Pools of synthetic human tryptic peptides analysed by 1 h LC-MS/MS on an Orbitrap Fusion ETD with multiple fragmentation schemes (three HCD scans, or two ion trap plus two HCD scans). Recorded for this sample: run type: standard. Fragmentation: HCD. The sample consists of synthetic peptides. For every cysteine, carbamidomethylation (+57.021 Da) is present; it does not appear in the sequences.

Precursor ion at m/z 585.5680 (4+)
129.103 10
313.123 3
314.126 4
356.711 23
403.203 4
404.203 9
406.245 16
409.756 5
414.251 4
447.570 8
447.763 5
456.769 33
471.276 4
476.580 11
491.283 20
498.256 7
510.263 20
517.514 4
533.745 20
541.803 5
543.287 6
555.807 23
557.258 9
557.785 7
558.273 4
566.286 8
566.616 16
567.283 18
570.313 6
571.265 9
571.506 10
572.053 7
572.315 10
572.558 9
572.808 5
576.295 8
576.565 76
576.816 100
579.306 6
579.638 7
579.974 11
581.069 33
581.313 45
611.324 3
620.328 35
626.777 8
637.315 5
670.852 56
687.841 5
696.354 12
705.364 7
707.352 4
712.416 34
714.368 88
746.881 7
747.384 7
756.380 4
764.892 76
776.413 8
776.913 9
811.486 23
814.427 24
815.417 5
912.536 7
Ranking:
- KVWGIQVTSTEEYPHLKPAR (99%)
Mods: none
Error: -0.2 ppm
Backbone bonds with an ion: 10 of 19
Precursor neutral mass: 2338.243 Da
Assignments:
356.711: b6^2
406.245: b7^2
409.756: y7^2
414.251: b3
447.570: y11^3
447.763: b8-18^2
456.769: b8^2
471.276: b4
476.580: y12^3
491.283: y8^2
510.263: y13^3
541.803: b10-18^2
543.287: y14^3
555.807: y9^2
581.069: parent-18^4
581.313: parent-17^4
611.324: y10-18^2
620.328: y10^2
670.852: y11^2
705.364: y12-18^2
712.416: b6
714.368: y12^2
756.380: y13-17^2
764.892: y13^2
811.486: b7
814.427: y14^2
912.536: b8